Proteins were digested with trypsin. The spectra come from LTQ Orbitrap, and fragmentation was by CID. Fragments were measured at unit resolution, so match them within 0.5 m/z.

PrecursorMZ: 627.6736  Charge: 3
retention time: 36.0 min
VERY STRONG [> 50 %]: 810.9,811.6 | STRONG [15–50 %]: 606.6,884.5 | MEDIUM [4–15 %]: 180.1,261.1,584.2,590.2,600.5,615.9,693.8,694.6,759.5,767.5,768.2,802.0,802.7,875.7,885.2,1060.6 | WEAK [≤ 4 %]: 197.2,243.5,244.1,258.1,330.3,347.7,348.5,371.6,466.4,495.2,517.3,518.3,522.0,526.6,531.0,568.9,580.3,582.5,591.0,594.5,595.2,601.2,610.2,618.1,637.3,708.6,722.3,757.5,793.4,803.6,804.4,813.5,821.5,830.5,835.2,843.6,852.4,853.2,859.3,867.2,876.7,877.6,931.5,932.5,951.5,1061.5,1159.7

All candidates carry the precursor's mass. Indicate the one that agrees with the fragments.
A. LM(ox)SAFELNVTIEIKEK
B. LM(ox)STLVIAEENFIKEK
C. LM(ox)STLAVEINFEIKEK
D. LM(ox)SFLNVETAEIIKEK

D, i.e. LM(ox)SFLNVETAEIIKEK.

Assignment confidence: 99%
Explained peaks: 261.1 = b2, 466.4 = y8^2, 517.3 = y4, 518.3 = y4+i, 637.3 = y11^2, 693.8 = y12^2, 722.3 = b6, 759.5 = y6, 767.5 = y13^2, 793.4 = a7, 802.0 = y14-H2O^2, 810.9 = y14^2, 875.7 = y15-H2O^2, 884.5 = y15^2, 931.5 = y8, 932.5 = y8+i, 1060.6 = y9, 1061.5 = y9+i